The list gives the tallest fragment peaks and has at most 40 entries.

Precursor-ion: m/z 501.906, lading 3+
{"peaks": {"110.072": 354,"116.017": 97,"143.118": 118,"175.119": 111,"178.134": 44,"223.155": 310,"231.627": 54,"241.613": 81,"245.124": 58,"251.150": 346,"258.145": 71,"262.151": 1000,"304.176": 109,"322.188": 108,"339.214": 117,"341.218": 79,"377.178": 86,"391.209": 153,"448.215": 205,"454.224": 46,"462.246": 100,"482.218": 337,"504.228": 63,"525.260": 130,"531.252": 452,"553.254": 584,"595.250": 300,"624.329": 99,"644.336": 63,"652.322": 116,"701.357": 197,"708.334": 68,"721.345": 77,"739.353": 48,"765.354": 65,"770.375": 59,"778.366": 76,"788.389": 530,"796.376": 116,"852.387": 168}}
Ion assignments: 175.119 (y1), 262.151 (y2), 377.178 (y3), 448.215 (y4), 595.250 (y5), 708.334 (y6), 765.354 (y7), 852.387 (y8), 251.150 (b2), 322.188 (b3), 482.218 (b4), 241.613 (b4++), 553.254 (b5), 652.322 (b6), 739.353 (b7), 796.376 (b8), 245.124 (y2-NH3), 531.252 (y5-CH4SO), 644.336 (y6-CH4SO), 701.357 (y7-CH4SO), 788.389 (y8-CH4SO), 304.176 (b3-H2O), 721.345 (b7-H2O), 778.366 (b8-H2O), 223.155 (a2), 454.224 (a4), 525.260 (a5), 624.329 (a6), 258.145 (AVS internal), 110.072 (imm. H)
Best candidate: HIAC(cam)AVSGLM(ox)ADSR
Chance of being right: 99%
Modified residues: carbamidomethylation on C4 and oxidation on M10
Monoisotopic mass: 1502.6970 Da
Explained intensity: 88%
Residues the ladder does not order: H1-I2

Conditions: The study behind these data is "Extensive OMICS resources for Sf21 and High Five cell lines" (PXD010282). Species in the dataset: Spodoptera frugiperda and Trichoplusia ni. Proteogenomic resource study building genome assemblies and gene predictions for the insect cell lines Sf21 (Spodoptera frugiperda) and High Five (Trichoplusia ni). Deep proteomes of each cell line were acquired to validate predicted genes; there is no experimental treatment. The proteins were cleaved with trypsin. The peak lists were processed by MaxQuant, which moves fragments of known charge to their 1+ m/z.